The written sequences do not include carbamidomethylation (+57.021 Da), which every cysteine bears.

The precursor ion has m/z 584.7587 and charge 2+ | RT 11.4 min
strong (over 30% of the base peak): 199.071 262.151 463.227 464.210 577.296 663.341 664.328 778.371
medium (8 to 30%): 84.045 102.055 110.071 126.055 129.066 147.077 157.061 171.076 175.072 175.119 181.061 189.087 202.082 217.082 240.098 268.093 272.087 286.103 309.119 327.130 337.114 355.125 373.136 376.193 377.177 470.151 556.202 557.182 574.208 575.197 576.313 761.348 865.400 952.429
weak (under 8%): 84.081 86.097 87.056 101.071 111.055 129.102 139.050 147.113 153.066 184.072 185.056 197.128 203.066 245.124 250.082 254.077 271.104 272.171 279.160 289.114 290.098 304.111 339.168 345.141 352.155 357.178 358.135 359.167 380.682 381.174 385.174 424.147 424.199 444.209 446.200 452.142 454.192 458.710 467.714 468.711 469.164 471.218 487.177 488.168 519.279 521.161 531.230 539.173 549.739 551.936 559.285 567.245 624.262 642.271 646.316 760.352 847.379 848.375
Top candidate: ESSSNSLSN[+0.9840]SR
Reliability: 95%
Modified residues: deamidation on N9
From protein: Putative RNA-binding protein 15B (RBM15B, Q8NDT2)
Protein's organism: Homo sapiens
Neutral mass: 1167.503 Da
Fragment matches:
immonium E-18 84.045
immonium L/I 86.097
immonium N 87.056
a_1 102.055
int(SS-28) 147.077
int(SS-18) 157.061
int(SS) 175.072
y_1 175.119
int(SN-18) 184.072
int(SN[+0.9840]-18) 185.056
a_2 189.087
b_2-18 199.071
int(SN) 202.082
int(SN[+0.9840]) 203.066
b_2 217.082
y_2-17 245.124
y_2 262.151
int(SSN-18) 271.104
int(SN[+0.9840]S-18) 272.087
b_3-18 286.103
int(SSN) 289.114
int(SN[+0.9840]S) 290.098
b_3 304.111
y_3-18 359.167
b_4-18 373.136
y_3 377.177
y_7-18^2 380.682
y_7-17^2 381.174
y_8-18^2 424.199
y_4-18 446.200
y_4 464.210
y_9-18^2 467.714
b_5-18 487.177
y_5-18 559.285
b_6-18 574.208
b_6-17 575.197
y_5 577.296
y_6-18 646.316
y_6 664.328
y_7-18 760.352
y_7-17 761.348
y_7 778.371
y_8-17 848.375
y_8 865.400
y_9 952.429

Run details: Sample species: Homo sapiens. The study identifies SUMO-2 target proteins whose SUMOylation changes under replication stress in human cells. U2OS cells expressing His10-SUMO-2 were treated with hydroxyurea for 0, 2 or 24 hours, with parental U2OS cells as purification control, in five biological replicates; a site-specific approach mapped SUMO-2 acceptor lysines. Digestion enzyme: trypsin. Peptides were fragmented with HCD.